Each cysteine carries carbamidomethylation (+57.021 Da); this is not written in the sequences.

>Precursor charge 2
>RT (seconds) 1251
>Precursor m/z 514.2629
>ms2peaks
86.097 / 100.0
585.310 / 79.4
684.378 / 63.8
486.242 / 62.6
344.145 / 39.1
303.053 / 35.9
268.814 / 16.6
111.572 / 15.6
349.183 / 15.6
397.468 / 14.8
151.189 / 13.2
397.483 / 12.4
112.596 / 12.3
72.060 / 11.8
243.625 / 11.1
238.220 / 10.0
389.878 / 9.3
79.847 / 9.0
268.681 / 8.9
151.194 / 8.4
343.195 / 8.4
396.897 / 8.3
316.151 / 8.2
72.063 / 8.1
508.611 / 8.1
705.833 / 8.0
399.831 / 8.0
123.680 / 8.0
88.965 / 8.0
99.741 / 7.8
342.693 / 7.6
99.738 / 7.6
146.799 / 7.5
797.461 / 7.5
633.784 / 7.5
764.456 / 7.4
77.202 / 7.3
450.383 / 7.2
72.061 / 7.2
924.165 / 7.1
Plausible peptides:
  DDIVVHSSR | high, 99%
PTMs: none
Calculated mass: 1026.5094 Da
Error: +1.8 ppm
Backbone bonds with an ion: 5 of 8
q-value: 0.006
From protein: NF-kappa-B inhibitor beta (NFKBIB, Q15653)
Observed mass: 1026.511 Da
Specificity: one end was not made by the enzyme
Residues the ladder does not order: S7-R9
Annotated peaks: imm(L/I) at 86.097; y4++ at 243.625; a3 at 316.151; y6++ at 342.693; b3 at 344.145; y3 at 349.183; y4 at 486.242; y5 at 585.310; y6 at 684.378; y7 at 797.461

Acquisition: This one is from Homo sapiens. Recorded for this sample: strain: U2OS expressing HA-RelA; material: HA-RelA immunoprecipitate from cell lysate; genotype: stable HA-RelA expression; extract: TiO2 phosphopeptide enrichment; medium: DMEM with 10% fetal bovine serum. Proteolytic enzyme: trypsin. Run on Q Exactive HF, fragmented with CID.